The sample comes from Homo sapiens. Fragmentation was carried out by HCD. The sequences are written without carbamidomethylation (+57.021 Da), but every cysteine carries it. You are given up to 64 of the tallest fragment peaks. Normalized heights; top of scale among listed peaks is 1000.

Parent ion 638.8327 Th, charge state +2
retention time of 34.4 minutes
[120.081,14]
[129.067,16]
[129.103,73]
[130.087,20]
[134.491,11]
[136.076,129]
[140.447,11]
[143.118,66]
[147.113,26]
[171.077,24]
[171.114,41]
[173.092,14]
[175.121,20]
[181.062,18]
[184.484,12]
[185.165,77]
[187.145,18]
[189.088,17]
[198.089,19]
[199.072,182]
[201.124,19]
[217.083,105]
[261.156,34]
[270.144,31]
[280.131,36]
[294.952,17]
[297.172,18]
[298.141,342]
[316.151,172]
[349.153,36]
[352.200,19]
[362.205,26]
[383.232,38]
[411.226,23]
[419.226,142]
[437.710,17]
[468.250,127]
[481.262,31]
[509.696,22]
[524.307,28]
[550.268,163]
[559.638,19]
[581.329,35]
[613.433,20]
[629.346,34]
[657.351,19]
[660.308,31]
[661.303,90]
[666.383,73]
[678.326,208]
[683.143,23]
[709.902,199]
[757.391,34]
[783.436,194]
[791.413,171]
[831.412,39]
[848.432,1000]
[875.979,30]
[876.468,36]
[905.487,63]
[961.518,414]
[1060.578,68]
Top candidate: Q(+0.98)SVIGLQMGTNK
P(correct): 99%
Runners-up: -
Modifications: deamidation on Q1 | Calculated mass: 1275.6493 Da | Error: +1.2 ppm | Explained intensity: 72% | Residues the ladder does not order: Q1-S2
Annotated peaks: y8 = 848.432; y9 = 961.518; b3-18 = 298.141; y6 = 678.326; b2-18 = 199.072; b3 = 316.151; y7 = 791.413; y5 = 550.268; y4 = 419.226; b5-18 = 468.250; b2 = 217.083; y6-17 = 661.303; y1-18 = 129.103; y10 = 1060.578; IG-28 internal = 143.118; IG internal = 171.114; y8-17 = 831.412; b6-18 = 581.329; y2 = 261.156; y9^2 = 481.262; y1 = 147.113; y3 = 362.205; b4-18 = 411.226; y1-17 = 130.087; a2 = 189.088